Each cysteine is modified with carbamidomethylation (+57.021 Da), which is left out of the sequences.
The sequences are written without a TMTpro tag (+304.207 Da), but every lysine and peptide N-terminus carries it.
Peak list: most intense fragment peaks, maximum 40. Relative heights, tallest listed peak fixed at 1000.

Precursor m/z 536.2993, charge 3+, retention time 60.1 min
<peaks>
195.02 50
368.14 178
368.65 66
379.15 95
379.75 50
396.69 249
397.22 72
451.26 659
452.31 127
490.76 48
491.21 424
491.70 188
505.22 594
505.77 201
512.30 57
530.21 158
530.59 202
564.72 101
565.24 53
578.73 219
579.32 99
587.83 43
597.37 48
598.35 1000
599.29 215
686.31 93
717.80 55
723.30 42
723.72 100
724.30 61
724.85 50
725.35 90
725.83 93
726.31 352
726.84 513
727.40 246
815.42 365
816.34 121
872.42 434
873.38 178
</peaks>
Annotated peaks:
mz,ion
451.26,y1+
598.35,y2+
368.14,y3++
396.69,y4++
686.31,b3+
815.42,b4+
872.42,b5+
505.22,b6++
578.73,b7++
530.59,p-H2O+++
452.31,y1+ M+1
599.29,y2+ M+1
816.34,b4+ M+1
873.38,b5+ M+1
Ranked matches:
1. SFFEGHFK (confidence 99%)
Elemental formula: C65[13C]14H113N13[15N]4O18
Calculated monoisotopic mass: 1605.8801 Da
Precursor mass error: -2.5 ppm
Explained intensity: 58%
Backbone bonds with an ion: 5 of 7
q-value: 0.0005
From protein: Gem-associated protein 4 (GEMIN4, P57678)
Position in protein: 776-783
Species: Homo sapiens
Order not shown by the fragments: S1-F3

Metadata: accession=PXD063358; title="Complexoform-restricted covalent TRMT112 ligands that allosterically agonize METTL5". Sample species: Homo sapiens. Conditions of this sample: strain: Ramos; material: cells; extract: streptavidin enrichment of probe-labelled proteins (protein-directed ABPP); method: TMT multiplex, MS3, Orbitrap; multiplexed conditions: DMSO or competitors FWG-1A, FWG-1B, FWG-2A, FWG-2B (50 µM, 3 h) followed by alkyne probes FWG-3A, FWG-3B, FWG-4A, FWG-4B (10 µM, 1 h); fraction: 09. Cleaved with trypsin. Which fragmentation method? CID. Fragment tolerance: 0.5 m/z.